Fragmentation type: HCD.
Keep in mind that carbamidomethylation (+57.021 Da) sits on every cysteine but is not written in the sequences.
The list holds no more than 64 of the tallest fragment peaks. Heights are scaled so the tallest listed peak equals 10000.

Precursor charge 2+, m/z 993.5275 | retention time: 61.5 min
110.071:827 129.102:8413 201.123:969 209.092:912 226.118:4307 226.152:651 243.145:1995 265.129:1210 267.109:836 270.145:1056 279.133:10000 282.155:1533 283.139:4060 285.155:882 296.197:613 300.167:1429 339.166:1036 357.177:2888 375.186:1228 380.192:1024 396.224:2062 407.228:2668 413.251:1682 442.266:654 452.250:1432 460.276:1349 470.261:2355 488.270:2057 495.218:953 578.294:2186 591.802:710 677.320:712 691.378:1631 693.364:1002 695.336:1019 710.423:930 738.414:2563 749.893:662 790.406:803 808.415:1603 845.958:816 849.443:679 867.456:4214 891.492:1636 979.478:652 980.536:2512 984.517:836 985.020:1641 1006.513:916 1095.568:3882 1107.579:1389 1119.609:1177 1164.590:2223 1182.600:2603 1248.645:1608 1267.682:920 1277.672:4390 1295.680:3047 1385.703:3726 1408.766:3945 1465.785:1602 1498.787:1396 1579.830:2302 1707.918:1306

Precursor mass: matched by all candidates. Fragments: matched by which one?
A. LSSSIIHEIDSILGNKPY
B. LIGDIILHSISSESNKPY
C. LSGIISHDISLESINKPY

A, i.e. LSSSIIHEIDSILGNKPY. b and y ion matches: 25 for A, 6 for B and 8 for C.

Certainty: high
Matched peaks: {"y2": 279.133, "b12-H2O": 1277.672, "b8": 867.456, "b13": 1408.766, "b10": 1095.568, "y12": 1385.703, "b12": 1295.680, "b4-H2O": 357.177, "y3": 407.228, "b11": 1182.600, "b7": 738.414, "b9": 980.536, "b5-H2O": 470.261, "b15": 1579.830, "b11-H2O": 1164.590, "y5": 578.294, "b5": 488.270, "int. NK": 243.145, "int. LGNK": 413.251, "parent-NH3++": 985.020, "y8": 891.492, "y6": 691.378, "y11": 1248.645, "b14": 1465.785, "int. GNK": 300.167, "y13": 1498.787, "a5": 460.276, "b16": 1707.918, "b4": 375.186, "y10": 1119.609, "b3-H2O": 270.145, "int. IHE": 380.192, "b2": 201.123, "int. HEID": 495.218, "a7": 710.423, "a12": 1267.682, "y9": 1006.513, "int. LGN": 285.155, "int. HE": 267.109, "parent-H2O++": 984.517, "Imm-H": 110.071, "b16-NH3++": 845.958, "b11++": 591.802, "b8-H2O": 849.443, "y13++": 749.893}